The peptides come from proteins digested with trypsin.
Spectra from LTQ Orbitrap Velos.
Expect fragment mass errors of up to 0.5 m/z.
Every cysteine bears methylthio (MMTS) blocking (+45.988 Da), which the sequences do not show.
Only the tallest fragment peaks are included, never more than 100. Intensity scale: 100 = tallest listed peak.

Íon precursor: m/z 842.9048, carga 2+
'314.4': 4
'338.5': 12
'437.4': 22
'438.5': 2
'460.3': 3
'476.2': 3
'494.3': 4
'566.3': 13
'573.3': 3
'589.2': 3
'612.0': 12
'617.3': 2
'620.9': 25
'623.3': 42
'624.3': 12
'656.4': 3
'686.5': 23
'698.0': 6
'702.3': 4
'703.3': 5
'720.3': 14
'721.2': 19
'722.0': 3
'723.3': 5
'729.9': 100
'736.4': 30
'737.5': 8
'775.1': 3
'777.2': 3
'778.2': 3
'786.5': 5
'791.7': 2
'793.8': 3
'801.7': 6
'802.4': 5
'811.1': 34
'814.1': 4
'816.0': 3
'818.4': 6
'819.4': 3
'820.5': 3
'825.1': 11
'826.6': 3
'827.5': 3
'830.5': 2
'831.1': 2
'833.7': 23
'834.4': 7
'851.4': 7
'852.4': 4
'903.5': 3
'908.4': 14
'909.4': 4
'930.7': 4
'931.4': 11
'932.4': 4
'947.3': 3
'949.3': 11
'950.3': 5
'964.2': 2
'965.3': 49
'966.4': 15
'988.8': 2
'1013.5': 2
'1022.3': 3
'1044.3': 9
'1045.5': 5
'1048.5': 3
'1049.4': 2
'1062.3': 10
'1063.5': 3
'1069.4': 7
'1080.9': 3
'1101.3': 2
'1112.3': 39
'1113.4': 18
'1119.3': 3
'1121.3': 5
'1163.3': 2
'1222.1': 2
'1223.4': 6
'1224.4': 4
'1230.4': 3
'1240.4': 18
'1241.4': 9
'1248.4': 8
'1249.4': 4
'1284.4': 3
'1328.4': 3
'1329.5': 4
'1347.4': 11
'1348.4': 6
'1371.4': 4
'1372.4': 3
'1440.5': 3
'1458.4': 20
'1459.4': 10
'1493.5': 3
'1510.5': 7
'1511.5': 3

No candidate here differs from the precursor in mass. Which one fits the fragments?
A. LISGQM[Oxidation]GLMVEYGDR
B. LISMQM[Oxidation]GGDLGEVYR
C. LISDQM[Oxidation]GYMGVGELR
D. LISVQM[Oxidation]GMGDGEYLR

B, namely LISMQM[Oxidation]GGDLGEVYR.

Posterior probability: 0.99
Assignments: y3 (437.4), y3+i (438.5), y4 (566.3), b5 (573.3), y11-H2O^2 (612.0), y11^2 (620.9), y5 (623.3), y5+i (624.3), y12^2 (686.5), b6-H2O (702.3), b6-NH3 (703.3), b6 (720.3), y13^2 (729.9), y6 (736.4), y6+i (737.5), b7 (777.2), p-H2O^2 (833.7), y7 (851.4), y7+i (852.4), y8 (908.4), y8+i (909.4), b9-H2O (931.4), y9-H2O (947.3), b9 (949.3), b9+i (950.3), y9 (965.3), y9+i (966.4), b10-H2O (1044.3), b10 (1062.3), y10 (1112.3), y10+i (1113.4), b11 (1119.3), b12-H2O (1230.4), y11 (1240.4), y11+i (1241.4), b12 (1248.4), b12+i (1249.4), b13-H2O (1329.5), b13 (1347.4), b13+i (1348.4), y12 (1371.4), y12+i (1372.4), y13-H2O (1440.5), y13 (1458.4), y13+i (1459.4), b14-NH3 (1493.5), b14 (1510.5), b14+i (1511.5)